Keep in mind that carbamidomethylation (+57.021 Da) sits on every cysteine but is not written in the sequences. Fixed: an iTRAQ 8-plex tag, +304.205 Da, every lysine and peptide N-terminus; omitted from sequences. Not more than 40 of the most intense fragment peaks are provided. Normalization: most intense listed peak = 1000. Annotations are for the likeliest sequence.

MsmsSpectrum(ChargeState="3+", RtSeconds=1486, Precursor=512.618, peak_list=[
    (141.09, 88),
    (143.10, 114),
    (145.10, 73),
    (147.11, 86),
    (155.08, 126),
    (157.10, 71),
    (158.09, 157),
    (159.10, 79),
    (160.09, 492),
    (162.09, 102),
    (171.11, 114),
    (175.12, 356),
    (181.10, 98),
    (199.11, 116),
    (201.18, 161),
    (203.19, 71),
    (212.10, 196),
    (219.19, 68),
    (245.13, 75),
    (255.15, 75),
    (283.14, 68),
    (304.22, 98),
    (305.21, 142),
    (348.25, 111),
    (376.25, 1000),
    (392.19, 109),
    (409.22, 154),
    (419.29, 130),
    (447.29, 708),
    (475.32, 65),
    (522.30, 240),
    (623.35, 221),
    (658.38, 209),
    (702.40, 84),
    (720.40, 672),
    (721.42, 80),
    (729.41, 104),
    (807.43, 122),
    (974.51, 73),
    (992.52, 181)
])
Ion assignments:
155.08	PG internal
158.09	y1-NH3
171.11	PT-CO internal
175.12	y1
181.10	PT-H2O internal
199.11	PT internal
212.10	PGG internal
245.13	y2-NH3
305.21	cleaved tag
348.25	a1
376.25	b1
392.19	y3-NH3
409.22	y3
419.29	a2
447.29	b2
522.30	y4
623.35	y5
658.38	b5
702.40	y6-H2O
720.40	y6
729.41	b6
807.43	y7
974.51	y10-H2O
992.52	y10
Peptide: AAPGGASPTIFSR
Estimated confidence: 0.99
Modifications: only the fixed ones
Theoretical neutral mass: 1534.8410 Da
Share of listed intensity explained: 75%
Bonds covered: 10 of 12
Protein: Adenosine 5'-monophosphoramidase HINT2 (Hint2, Q9D0S9)
Species: Mus musculus
Measured neutral mass: 1534.832 Da
Order not fixed by the main ion series: F11-S12

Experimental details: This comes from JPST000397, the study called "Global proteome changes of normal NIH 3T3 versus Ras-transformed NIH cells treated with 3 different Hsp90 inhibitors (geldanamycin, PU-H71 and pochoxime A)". Organism(s): Mus musculus. Recorded for this sample: material: cultured fibroblast cells; time: 24 h treatment; medium: DMEM with 10% fetal bovine serum; mixed in run: normal NIH-3T3 and Ras-transformed NIH-3T3 cells treated with vehicle (DMSO), geldanamycin, PU-H71 or pochoxime A. enzyme=trypsin. Instrument: TripleTOF 5600.